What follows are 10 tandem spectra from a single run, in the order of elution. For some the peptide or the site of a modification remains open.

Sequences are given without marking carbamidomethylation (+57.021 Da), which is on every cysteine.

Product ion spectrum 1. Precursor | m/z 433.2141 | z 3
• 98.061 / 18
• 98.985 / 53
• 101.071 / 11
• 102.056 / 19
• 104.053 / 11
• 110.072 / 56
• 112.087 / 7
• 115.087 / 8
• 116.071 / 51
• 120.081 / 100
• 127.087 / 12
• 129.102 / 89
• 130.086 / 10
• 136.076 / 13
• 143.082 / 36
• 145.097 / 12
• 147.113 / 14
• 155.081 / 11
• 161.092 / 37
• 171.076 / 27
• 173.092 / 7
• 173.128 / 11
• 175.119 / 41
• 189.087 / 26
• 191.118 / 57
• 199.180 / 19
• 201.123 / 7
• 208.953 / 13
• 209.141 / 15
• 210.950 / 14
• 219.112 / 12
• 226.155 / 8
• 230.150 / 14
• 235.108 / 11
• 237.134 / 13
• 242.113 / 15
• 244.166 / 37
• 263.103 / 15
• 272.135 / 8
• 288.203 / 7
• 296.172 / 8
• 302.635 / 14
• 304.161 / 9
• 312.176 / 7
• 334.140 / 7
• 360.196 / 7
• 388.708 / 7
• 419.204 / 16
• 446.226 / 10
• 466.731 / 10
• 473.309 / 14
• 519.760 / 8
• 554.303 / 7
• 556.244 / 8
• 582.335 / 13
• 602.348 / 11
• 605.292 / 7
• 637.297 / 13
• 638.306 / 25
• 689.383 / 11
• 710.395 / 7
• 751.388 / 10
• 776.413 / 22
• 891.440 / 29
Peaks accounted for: y1 +K (147.113) | y2 +P (244.166) | y4 +TK (473.309) | y5 +E (602.348) | y6 +S (689.383) | y7 +S (776.413) | y7++ (388.708) | y8 +D (891.440) | y8++ (446.226) | y9++ +F (519.760) | b2 +ST (189.087) | y1-H2O (129.102) | y1-NH3 (130.086) | y2-H2O (226.155) | b2-H2O (171.076) | b3-H2O (242.113) | a2 (161.092) | internal-AFD (334.140) | immonium E (102.056) | immonium F (120.081)
Interpretation: STAFDSSETKPK
Est. probability: 99%
Modifications: none | Theoretical neutral mass: 1296.6198 Da | Share of listed intensity explained: 41% | Bonds covered: 9 of 11 | Species: Echinococcus multilocularis

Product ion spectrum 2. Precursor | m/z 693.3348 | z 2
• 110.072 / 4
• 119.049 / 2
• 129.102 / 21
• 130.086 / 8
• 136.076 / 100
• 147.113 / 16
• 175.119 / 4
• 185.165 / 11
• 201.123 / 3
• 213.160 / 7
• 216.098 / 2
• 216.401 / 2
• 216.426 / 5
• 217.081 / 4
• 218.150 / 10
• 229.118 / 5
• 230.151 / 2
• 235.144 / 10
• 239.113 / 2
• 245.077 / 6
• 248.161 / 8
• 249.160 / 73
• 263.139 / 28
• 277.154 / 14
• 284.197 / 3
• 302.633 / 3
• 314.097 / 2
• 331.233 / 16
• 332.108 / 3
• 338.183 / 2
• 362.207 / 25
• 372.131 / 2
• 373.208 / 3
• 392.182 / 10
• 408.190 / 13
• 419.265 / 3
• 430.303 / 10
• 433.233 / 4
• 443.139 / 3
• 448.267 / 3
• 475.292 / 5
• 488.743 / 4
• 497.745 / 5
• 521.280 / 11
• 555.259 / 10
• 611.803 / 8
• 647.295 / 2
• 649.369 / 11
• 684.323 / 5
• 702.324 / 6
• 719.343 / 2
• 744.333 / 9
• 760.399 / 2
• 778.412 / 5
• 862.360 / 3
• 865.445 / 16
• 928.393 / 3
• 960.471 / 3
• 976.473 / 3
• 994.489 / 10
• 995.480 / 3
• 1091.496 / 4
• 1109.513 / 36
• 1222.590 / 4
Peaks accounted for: y1 +K (147.113) | y2 +T (248.161) | y3 +C (408.190) | y4 +L (521.280) | y5 +K (649.369) | y6 +E (778.412) | y7 +S (865.445) | y8 +E (994.489) | y8++ (497.745) | y9 +D (1109.513) | y9++ (555.259) | y10 +L (1222.590) | y10++ (611.803) | b2 +YL (277.154) | b3 +D (392.182) | y1-H2O (129.102) | y1-NH3 (130.086) | y2-H2O (230.151) | y6-H2O (760.399) | y8-H2O (976.473) | y8-H2O++ (488.743) | y9-H2O (1091.496) | b8-H2O (960.471) | a2 (249.160) | precursor-H2O++ (684.323) | internal-LD-CO (201.123) | internal-ES (217.081) | internal-LD (229.118) | internal-DE (245.077) | internal-DES-H2O (314.097) | internal-DES (332.108) | immonium Y (136.076)
Interpretation: YLDESEKLCTK
Est. probability: 99%
Modifications: only the fixed ones | Theoretical neutral mass: 1384.6544 Da | Share of listed intensity explained: 68% | Bonds covered: 10 of 10 | Species: Echinococcus multilocularis

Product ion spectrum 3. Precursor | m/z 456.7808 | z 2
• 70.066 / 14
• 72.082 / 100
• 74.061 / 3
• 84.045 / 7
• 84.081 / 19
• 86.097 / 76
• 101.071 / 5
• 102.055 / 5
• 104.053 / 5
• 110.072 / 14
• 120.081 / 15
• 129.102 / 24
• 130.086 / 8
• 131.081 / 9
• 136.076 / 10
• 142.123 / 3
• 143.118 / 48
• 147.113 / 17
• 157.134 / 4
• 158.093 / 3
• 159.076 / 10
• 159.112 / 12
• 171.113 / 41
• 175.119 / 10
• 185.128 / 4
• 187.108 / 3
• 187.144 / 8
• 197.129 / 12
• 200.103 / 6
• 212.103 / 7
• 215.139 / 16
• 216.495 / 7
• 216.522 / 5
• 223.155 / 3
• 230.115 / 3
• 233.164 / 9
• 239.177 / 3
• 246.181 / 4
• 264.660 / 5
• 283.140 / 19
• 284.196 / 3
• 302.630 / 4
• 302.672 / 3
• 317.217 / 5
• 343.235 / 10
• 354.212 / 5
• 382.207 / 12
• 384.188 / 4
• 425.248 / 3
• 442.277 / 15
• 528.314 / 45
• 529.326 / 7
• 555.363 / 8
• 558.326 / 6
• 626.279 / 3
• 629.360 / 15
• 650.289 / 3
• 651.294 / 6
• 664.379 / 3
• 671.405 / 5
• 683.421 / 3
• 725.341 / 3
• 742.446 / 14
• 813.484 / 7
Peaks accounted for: y1 +K (147.113) | y2 +V (246.181) | y3 +A (317.217) | y5 +PN (528.314) | y5++ (264.660) | y6 +T (629.360) | y7 +L (742.446) | y8 +A (813.484) | b2 +VA (171.113) | b3 +L (284.196) | y1-H2O (129.102) | y1-NH3 (130.086) | a2 (143.118) | internal-AL-CO (157.134) | internal-AL (185.128) | internal-LT-CO (187.144) | internal-LT-H2O (197.129) | internal-PN (212.103) | internal-LT (215.139) | internal-PNA (283.140) | internal-PNAV (382.207) | internal-TPNA (384.188) | immonium P (70.066) | immonium V (72.082) | immonium T (74.061) | immonium K-NH3 (84.081) | immonium L/I (86.097)
Interpretation: VALTPNAVK
Est. probability: 99%
Modifications: none | Theoretical neutral mass: 911.5440 Da | Share of listed intensity explained: 69% | Bonds covered: 7 of 8 | Species: Echinococcus multilocularis

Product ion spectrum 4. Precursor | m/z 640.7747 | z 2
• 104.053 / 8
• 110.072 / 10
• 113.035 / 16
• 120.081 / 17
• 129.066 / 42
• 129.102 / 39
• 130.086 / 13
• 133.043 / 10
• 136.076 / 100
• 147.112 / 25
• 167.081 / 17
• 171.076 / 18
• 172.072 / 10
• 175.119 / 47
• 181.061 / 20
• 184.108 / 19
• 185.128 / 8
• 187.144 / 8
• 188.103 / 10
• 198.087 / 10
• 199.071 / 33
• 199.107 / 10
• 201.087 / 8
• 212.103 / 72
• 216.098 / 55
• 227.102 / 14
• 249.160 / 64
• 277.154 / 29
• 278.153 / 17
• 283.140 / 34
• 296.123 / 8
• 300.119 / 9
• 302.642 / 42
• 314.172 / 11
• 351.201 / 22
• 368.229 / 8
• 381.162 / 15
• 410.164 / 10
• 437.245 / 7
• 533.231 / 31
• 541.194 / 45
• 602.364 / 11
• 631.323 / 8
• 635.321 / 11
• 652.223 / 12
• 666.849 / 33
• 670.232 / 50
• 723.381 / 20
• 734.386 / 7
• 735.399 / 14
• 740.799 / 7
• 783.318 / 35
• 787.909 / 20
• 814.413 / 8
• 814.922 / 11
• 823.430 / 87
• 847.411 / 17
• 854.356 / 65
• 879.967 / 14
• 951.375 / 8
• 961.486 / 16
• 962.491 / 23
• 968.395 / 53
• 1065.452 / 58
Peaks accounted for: y1 +K (147.112) | y8 (968.395) | y9 +P (1065.452) | y9++ (533.231) | b2 +QS (216.098) | y1-H2O (129.102) | y1-NH3 (130.086) | y8-NH3 (951.375) | b2-H2O (198.087) | b2-NH3 (199.071) | b3-NH3 (296.123) | a2 (188.103) | immonium M (104.053)
Interpretation: QSPSQQDEM[Oxidation]SK
Est. probability: 90%
Modifications: oxidation on M9 | Theoretical neutral mass: 1279.5350 Da | Share of listed intensity explained: 22% | Bonds covered: 3 of 10 | Species: Echinococcus multilocularis

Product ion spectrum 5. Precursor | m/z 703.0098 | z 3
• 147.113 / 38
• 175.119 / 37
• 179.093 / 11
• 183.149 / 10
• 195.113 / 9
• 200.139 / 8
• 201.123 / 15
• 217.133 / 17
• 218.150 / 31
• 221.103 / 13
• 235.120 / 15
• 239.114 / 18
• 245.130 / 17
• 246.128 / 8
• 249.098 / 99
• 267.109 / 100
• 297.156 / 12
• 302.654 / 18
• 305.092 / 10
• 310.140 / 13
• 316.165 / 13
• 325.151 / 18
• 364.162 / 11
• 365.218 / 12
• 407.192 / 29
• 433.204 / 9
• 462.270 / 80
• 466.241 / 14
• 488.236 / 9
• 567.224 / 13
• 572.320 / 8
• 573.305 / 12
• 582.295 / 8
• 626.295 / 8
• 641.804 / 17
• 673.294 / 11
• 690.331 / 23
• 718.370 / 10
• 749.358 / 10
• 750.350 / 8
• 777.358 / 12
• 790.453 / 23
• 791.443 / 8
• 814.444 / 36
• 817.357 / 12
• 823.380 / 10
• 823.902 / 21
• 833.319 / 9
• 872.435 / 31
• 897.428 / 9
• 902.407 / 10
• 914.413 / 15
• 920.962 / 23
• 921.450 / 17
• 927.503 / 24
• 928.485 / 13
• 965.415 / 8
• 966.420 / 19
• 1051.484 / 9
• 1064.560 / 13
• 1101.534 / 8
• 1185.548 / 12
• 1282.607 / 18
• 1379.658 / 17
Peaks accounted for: y1 +K (147.113) | y2 +A (218.150) | y3 +F (365.218) | y4 +P (462.270) | y8 (927.503) | y9 +H (1064.560) | y14++ (823.902) | y15++ +P (872.435) | y16++ +P (920.962) | b2 +[Acetyl]-SH (267.109) | b3 +P (364.162) | b6 +PPD (673.294) | b7 +C (833.319) | b14++ (823.380) | y2-H2O (200.139) | y2-NH3 (201.123) | y5-NH3 (573.305) | b2-H2O (249.098) | b13-H2O++ (750.350) | a2 (239.114) | internal-PP (195.113) | internal-PF-CO (217.133) | internal-HP (235.120) | internal-PF (245.130) | internal-PPD (310.140) | internal-PFA (316.165) | internal-PPPD (407.192) | internal-HSLQ (466.241) | internal-PPPDC (567.224)
Interpretation: [Acetyl]-SHPPPDCPIHHSLQPFAK
Est. probability: 99%
Modifications: acetylation on the N-terminus | Theoretical neutral mass: 2106.0105 Da | Share of listed intensity explained: 59% | Bonds covered: 11 of 17 | Species: Echinococcus multilocularis

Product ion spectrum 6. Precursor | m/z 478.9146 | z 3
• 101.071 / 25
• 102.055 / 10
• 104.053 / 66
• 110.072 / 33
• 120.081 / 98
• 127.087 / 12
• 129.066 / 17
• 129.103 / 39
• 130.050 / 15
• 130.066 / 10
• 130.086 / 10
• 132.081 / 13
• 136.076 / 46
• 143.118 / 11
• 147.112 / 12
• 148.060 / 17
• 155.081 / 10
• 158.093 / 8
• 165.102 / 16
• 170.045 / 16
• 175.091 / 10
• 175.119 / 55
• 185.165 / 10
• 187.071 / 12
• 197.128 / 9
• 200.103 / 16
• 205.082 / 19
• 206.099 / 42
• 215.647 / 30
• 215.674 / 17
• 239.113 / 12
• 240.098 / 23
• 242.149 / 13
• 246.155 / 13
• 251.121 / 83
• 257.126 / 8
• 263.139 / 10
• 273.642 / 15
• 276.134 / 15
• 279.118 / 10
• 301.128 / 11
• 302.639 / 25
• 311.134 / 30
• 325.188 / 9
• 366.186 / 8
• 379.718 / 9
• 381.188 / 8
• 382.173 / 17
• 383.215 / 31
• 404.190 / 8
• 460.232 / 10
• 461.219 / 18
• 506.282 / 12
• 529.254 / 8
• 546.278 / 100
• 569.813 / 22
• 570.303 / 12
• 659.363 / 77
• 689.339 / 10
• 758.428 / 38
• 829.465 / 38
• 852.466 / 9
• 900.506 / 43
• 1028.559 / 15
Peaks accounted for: y1 +R (175.119) | y2 +A (246.155) | y3 +H (383.215) | y4 +Y (546.278) | y4++ (273.642) | y5 +I (659.363) | y6 +V (758.428) | y6++ (379.718) | y7 +A (829.465) | y8 +A (900.506) | y9 +Q (1028.559) | b2 +MF (279.118) | y1-NH3 (158.093) | y3-NH3 (366.186) | y4-NH3 (529.254) | y10-NH3++ (570.303) | a2 (251.121) | internal-QA (200.103) | internal-AAV (242.149) | internal-QQ (257.126) | internal-FQ (276.134) | internal-YH (301.128) | internal-FQQ (404.190) | immonium Q (101.071) | immonium M (104.053) | immonium H (110.072) | immonium F (120.081) | immonium Y (136.076)
Interpretation: MFQQAAVIYHAR
Est. probability: 99%
Modifications: none | Theoretical neutral mass: 1433.7238 Da | Share of listed intensity explained: 61% | Bonds covered: 10 of 11 | Species: Echinococcus multilocularis

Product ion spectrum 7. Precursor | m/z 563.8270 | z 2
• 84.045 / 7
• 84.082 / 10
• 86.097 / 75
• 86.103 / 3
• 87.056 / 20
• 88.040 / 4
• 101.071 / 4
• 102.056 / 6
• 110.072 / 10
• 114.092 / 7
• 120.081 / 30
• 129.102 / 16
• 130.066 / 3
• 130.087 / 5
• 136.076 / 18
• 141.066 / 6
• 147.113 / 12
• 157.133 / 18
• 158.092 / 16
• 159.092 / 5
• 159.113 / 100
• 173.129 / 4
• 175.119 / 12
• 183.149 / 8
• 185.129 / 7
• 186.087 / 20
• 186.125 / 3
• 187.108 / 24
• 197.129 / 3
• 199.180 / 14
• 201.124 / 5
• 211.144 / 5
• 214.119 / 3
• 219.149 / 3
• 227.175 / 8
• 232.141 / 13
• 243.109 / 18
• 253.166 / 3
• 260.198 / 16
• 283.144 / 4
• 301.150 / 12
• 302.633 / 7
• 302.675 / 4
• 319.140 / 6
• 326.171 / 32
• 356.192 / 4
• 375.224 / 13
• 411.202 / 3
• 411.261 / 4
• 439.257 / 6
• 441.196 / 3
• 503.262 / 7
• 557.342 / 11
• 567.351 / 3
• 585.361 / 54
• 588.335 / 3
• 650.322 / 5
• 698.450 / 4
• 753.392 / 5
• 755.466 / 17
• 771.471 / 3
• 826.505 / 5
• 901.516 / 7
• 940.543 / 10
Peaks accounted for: y1 +K (147.113) | y2 +L (260.198) | y3 +D (375.224) | y5 +PI (585.361) | y6 +L (698.450) | y7 +G (755.466) | y8 +A (826.505) | y9 +N (940.543) | b2 +SV (187.108) | b3 +N (301.150) | y1-H2O (129.102) | y1-NH3 (130.087) | y5-H2O (567.351) | b3-H2O (283.144) | b5-H2O (411.202) | a2 (159.113) | internal-NA-CO (158.092) | internal-LP-CO (183.149) | internal-NA (186.087) | internal-VN-CO (186.125) | internal-LP (211.144) | internal-VN (214.119) | internal-NAG (243.109) | internal-PID (326.171) | internal-NAGL (356.192) | internal-LPID (439.257) | immonium K-NH3 (84.082) | immonium L/I (86.097) | immonium N (87.056) | immonium D (88.040)
Interpretation: SVNAGLPIDLK
Est. probability: 99%
Modifications: none | Theoretical neutral mass: 1125.6394 Da | Share of listed intensity explained: 67% | Bonds covered: 8 of 10 | Species: Echinococcus multilocularis

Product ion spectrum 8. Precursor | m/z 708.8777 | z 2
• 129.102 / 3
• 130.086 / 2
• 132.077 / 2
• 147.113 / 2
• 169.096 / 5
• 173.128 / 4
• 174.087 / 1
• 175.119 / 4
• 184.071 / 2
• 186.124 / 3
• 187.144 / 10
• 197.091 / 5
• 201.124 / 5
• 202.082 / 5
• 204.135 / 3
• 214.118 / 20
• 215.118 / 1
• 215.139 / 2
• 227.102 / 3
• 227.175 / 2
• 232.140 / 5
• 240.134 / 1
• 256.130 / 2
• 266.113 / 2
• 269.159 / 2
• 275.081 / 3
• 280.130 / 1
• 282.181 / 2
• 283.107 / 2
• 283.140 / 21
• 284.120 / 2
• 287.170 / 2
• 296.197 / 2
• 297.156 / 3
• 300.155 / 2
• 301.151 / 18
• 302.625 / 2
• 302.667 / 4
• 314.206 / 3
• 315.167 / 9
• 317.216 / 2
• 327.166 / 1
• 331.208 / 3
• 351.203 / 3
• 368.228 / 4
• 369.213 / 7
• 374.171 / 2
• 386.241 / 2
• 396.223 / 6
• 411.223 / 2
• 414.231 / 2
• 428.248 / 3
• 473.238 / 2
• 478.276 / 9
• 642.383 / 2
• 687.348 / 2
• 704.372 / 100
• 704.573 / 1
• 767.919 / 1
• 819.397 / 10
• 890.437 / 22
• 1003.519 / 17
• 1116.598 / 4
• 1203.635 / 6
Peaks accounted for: y1 +R (175.119) | y2 +G (232.140) | y3 +V (331.208) | y4 +F (478.276) | y6 +PE (704.372) | y7 +D (819.397) | y8 +A (890.437) | y9 +L (1003.519) | y10 +L (1116.598) | y11 +S (1203.635) | b2 +VN (214.118) | b3 +S (301.151) | b4 +L (414.231) | y6-NH3 (687.348) | b2-NH3 (197.091) | b3-H2O (283.140) | b3-NH3 (284.120) | b4-H2O (396.223) | a2 (186.124) | a4 (386.241) | internal-SL-CO (173.128) | internal-NS-CO (174.087) | internal-NS-H2O (184.071) | internal-SL (201.124) | internal-NS (202.082) | internal-PE (227.102) | internal-LL (227.175) | internal-SLL-H2O (296.197) | internal-NSL-H2O (297.156) | internal-LAD (300.155) | internal-SLL (314.206) | internal-NSL (315.167) | internal-PEF (374.171) | internal-NSLL (428.248) | internal-PEFV (473.238)
Interpretation: VNSLLADPEFVGR
Est. probability: 99%
Modifications: none | Theoretical neutral mass: 1415.7409 Da | Share of listed intensity explained: 80% | Bonds covered: 10 of 12 | Species: Echinococcus multilocularis

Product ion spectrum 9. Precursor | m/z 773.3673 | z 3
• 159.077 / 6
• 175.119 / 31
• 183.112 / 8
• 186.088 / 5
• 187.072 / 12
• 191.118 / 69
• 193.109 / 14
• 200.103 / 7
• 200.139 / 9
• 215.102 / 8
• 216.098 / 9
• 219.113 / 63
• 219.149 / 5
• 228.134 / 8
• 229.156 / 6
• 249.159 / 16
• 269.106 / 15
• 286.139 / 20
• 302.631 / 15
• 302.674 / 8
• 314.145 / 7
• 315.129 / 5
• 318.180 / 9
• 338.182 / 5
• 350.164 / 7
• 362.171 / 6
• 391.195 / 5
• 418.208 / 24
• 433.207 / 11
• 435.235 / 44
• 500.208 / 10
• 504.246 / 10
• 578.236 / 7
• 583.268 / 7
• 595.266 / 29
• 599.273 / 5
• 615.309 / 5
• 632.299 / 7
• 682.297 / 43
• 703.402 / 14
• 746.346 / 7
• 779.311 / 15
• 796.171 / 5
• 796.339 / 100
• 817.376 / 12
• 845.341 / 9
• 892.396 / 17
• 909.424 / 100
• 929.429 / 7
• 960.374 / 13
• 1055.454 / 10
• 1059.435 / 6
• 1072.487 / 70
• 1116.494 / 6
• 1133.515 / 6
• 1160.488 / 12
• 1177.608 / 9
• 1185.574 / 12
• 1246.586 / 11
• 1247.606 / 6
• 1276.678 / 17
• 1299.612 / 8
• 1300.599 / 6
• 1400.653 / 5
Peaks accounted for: y1 +R (175.119) | y2 +Y (338.182) | y3 +P (435.235) | y4 +C (595.266) | y5 +S (682.297) | y6 +N (796.339) | y7 +L (909.424) | y8 +Y (1072.487) | y9 +L (1185.574) | y10 +N (1299.612) | y11 +T (1400.653) | b2 +AF (219.113) | b3 +V (318.180) | b4 +D (433.207) | b5 +A (504.246) | b6 +Q (632.299) | b7 +N (746.346) | b8 +A (817.376) | b11 +TTN (1133.515) | y3-NH3 (418.208) | y4-NH3 (578.236) | y6-NH3 (779.311) | y7-NH3 (892.396) | y8-NH3 (1055.454) | b11-NH3 (1116.494) | a2 (191.118) | internal-DA-CO (159.077) | internal-NA (186.088) | internal-DA (187.072) | internal-AQ (200.103) | internal-NL-CO (200.139) | internal-VD (215.102) | internal-TN (216.098) | internal-NL (228.134) | internal-VDA (286.139) | internal-AQN (314.145) | internal-DAQ (315.129) | internal-FVD (362.171) | internal-NLY (391.195)
Interpretation: AFVDAQNATTNLYLNSCPYR
Est. probability: 99%
Modifications: only the fixed ones | Theoretical neutral mass: 2317.0797 Da | Share of listed intensity explained: 78% | Bonds covered: 18 of 19 | Species: Echinococcus multilocularis

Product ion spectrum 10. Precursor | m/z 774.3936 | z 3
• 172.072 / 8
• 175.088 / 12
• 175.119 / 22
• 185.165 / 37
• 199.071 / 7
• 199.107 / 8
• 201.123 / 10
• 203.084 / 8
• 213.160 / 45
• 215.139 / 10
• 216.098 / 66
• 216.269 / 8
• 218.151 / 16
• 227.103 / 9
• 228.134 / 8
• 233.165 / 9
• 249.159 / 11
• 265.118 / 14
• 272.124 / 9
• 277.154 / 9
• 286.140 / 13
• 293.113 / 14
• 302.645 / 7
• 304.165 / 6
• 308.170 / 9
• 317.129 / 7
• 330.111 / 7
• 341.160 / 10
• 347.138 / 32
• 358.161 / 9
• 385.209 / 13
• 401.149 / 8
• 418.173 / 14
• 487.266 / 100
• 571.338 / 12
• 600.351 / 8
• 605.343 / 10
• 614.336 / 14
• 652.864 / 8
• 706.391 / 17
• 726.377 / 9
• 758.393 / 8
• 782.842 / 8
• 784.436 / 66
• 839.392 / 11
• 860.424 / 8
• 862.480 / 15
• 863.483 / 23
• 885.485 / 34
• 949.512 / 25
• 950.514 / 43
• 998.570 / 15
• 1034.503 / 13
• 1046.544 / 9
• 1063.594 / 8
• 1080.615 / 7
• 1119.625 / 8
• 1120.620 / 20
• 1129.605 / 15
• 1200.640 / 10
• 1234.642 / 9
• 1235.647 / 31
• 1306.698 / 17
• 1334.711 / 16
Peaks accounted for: y2 +AK (218.151) | b13++ (782.842) | b14++ +L (839.392) | y2-NH3 (201.123)
Interpretation: KIDEIYSENYGHDLIEAIAK
Est. probability: 60%
Probably co-isolated: VLVDGLSGVTGPYIR (2+, m/z 773.43): y1 (175.119) | b2 (213.160) | y5 (605.343) | y6 (706.391) | y8 (862.480) | y9 (949.512) | y12 (1234.642)

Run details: Taxon: Echinococcus multilocularis. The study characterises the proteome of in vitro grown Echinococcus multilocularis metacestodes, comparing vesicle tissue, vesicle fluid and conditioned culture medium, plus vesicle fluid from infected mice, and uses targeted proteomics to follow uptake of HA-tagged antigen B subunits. The proteins were cleaved with trypsin. Fragmentation technique: HCD.